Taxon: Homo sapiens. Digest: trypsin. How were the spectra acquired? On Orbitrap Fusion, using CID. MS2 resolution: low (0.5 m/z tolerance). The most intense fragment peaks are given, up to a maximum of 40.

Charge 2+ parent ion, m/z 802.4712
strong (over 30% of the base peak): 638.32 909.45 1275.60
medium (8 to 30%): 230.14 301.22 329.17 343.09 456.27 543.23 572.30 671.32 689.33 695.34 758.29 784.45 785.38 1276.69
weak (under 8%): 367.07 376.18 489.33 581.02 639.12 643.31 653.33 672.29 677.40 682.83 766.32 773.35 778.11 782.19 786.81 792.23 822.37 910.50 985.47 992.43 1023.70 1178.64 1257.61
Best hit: [TMT6plex]-VPPGDSPLPVQLR
Probability: 90%
Molecular formula: C70[13C]4H123N18[15N]O20 | Calculated monoisotopic mass: 1602.9296 Da | Precursor error: -1.1 ppm | Bond coverage: 5 of 12 | Source protein: Laminin subunit gamma-3 (LAMC3, Q9Y6N6) | Species: Homo sapiens | Precursor neutral mass: 1602.928 Da
Labelled peaks: 301.22 (a1); 329.17 (b1); 638.32 (y12^2); 677.40 (b5-H2O); 695.34 (b5); 822.37 (y7); 909.45 (y8); 910.50 (y8 isotope); 992.43 (b8); 1178.64 (y11); 1257.61 (y12-H2O); 1275.60 (y12); 1276.69 (y12 isotope)